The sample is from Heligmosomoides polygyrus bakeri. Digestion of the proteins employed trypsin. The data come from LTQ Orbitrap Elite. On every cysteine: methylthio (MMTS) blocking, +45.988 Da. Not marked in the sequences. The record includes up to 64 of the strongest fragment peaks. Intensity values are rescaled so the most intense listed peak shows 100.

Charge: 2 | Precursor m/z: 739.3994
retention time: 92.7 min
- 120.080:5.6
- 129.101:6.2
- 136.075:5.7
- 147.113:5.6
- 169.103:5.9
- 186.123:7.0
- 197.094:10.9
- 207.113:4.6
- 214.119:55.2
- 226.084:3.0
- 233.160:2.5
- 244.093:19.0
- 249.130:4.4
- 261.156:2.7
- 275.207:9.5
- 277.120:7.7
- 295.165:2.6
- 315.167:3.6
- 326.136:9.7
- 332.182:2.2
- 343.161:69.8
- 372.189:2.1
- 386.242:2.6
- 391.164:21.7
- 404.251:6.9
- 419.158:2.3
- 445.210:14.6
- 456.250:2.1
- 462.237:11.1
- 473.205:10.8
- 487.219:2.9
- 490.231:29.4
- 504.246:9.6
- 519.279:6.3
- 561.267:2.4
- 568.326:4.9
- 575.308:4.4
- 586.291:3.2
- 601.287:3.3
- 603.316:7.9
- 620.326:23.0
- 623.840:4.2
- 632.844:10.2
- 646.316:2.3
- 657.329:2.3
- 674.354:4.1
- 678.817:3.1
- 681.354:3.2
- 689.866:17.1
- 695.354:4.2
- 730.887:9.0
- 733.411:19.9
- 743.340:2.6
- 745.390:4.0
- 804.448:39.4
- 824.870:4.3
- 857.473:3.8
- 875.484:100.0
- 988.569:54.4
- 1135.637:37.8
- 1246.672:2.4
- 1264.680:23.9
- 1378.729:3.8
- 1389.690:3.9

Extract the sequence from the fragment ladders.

The 2+ precursor ion, m/z 739.3994, has neutral mass 1476.784 Da.

With water plus a proton (19.018) as the starting point, the y ladder from the C-terminus reads:
y1 147.113: +128.095 = K
y2 275.207: +128.094 = K
y3 404.251: +129.044 = E
y4 519.279: +115.028 = D
y5 620.326: +101.047 = T
y6 733.411: +113.085 = L/I
y7 804.448: +71.037 = A
y8 875.484: +71.036 = A
y9 988.569: +113.085 = L/I
y10 1135.637: +147.068 = F
y11 1264.680: +129.043 = E
y12 1378.729: +114.049 = N
Subtracting the last y ion from MH+: 99.06 = V

b series, reading in from the N-terminus, initial value a proton (1.007):
b2 214.119: +213.112 = tentatively G + R, or N + V, order unknown
b3 343.161: +129.042 = E
b4 490.231: +147.070 = F
b5 603.316: +113.085 = L/I
b6 674.354: +71.038 = A
b7 745.390: +71.036 = A

The spectrum is assigned to VNEFIAAITDEKK, calculated mass 1476.782 Da. Caveat: nothing in these steps tells L from I.

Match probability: 0.99
Explained peaks: 875.48 (y8), 343.16 (b3), 214.12 (b2), 988.57 (y9), 804.45 (y7), 1135.64 (y10), 490.23 (b4), 1264.68 (y11), 620.33 (y5), 391.16 (NEF internal), 733.41 (y6), 244.09 (NE internal), 689.87 (y12(2+)), 462.24 (a4), 197.09 (b2-NH3), 473.21 (b4-NH3), 632.84 (y11(2+)), 326.14 (b3-NH3), 504.25 (NEFI internal), 275.21 (y2), 730.89 (precursor-NH3(2+)), 603.32 (b5), 277.12 (EF internal), 186.12 (a2), 404.25 (y3), 519.28 (y4), 129.10 (y1-H2O), 147.11 (y1), 120.08 (immonium F), 568.33 (y10(2+)), 623.84 (y11-H2O(2+)), 674.35 (b6), 745.39 (b7), 857.47 (y8-H2O), 1378.73 (y12), 315.17 (a3), 586.29 (b5-NH3), 681.35 (y12-NH3(2+)), 226.08 (NE-H2O internal), 386.24 (y3-H2O), 1246.67 (y11-H2O), 657.33 (b6-NH3)